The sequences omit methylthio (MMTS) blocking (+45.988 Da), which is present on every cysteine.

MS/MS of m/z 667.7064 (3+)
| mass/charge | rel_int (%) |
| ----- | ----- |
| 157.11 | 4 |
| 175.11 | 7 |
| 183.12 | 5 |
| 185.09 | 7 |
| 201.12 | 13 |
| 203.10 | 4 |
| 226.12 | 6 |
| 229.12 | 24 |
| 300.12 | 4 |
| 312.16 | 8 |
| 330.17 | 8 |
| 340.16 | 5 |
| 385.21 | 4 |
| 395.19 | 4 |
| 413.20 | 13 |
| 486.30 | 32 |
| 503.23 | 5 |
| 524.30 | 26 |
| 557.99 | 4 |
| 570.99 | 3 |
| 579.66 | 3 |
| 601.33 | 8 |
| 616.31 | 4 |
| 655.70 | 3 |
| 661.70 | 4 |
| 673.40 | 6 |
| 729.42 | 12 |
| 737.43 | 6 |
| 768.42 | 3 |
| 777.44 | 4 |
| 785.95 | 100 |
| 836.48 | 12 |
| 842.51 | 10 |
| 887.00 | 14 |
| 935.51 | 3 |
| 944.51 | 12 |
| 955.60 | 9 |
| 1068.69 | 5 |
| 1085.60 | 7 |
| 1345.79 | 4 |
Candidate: LDTTPQNYLLIKDPITR (confidence 50%); else LDTTPQNYILIKDPITR (confidence 50%)
Leucine and isoleucine cannot be told apart here.
Peak annotations (best match):
- 486.30: y(4)
- 601.33: y(5) +D
- 729.42: y(6) +K
- 842.51: y(7) +I
- 955.60: y(8) +L
- 1068.69: y(9) +L
- 1345.79: y(11) +NY
- 673.40: y(11) 2+
- 737.43: y(12) 2+ +Q
- 785.95: y(13) 2+ +P
- 836.48: y(14) 2+ +T
- 557.99: y(14) 3+
- 887.00: y(15) 2+ +T
- 944.51: y(16) 2+ +D
- 229.12: b(2) +LD
- 330.17: b(3) +T
- 777.44: y(13)-NH3 2+
- 935.51: y(16)-H2O 2+
- 312.16: b(3)-H2O
- 413.20: b(4)-H2O
- 201.12: a(2)
- 661.70: p-H2O 3+
- 185.09: int(TT-H2O)
- 203.10: int(TT)
- 226.12: int(PQ)
- 340.16: int(PQN)
- 503.23: int(PQNY)
- 616.31: int(PQNYL)

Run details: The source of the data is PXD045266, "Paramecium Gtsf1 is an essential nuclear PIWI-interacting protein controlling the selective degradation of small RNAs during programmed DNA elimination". organism=Paramecium triaurelia. Sample conditions: strain: 51; material: whole cells; time: about 1.5 h before onset of autogamy; extract: anti-FLAG immunoprecipitation. Digestion: trypsin. MS used: LTQ Orbitrap Elite.